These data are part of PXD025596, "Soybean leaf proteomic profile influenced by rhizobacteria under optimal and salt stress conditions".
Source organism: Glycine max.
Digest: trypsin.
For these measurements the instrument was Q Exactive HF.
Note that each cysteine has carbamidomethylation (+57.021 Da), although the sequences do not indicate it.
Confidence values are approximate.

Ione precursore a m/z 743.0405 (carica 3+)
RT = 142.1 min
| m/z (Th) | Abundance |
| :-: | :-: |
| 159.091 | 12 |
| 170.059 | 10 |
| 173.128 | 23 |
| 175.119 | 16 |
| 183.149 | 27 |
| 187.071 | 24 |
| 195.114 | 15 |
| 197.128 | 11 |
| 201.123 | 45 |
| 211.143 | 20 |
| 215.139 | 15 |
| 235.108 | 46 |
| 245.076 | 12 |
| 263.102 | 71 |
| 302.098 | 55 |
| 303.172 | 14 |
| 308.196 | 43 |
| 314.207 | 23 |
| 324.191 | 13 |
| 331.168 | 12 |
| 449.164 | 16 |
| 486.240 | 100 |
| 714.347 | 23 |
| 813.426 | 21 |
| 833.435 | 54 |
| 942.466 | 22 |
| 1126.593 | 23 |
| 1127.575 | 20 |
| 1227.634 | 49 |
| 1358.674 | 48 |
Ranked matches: {"FDEGLPPIMTALEVLDHSSR": "99%"}
Precursor mass error: +0.3 ppm
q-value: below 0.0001
Stretches of unproven order: F1-D2, E3-G4, P6-I8, A11-L12, L15-D16, H17-S19
Interpreted peaks:
y1+ +R 175.119
y4+ +HSS 486.240
y6+ +LD 714.347
y7+ +V 813.426
y8+ +E 942.466
y10+ +AL 1126.593
y11+ +T 1227.634
y12+ +M 1358.674
y15++ +PPI 833.435
b2+ +FD 263.102
b4+ +EG 449.164
y3-H2O+ 331.168
a2+ 235.108
int LP-CO 183.149
int EG 187.071
int PP 195.114
int LP 211.143
int DE 245.076
int DEG 302.098
int LPP 308.196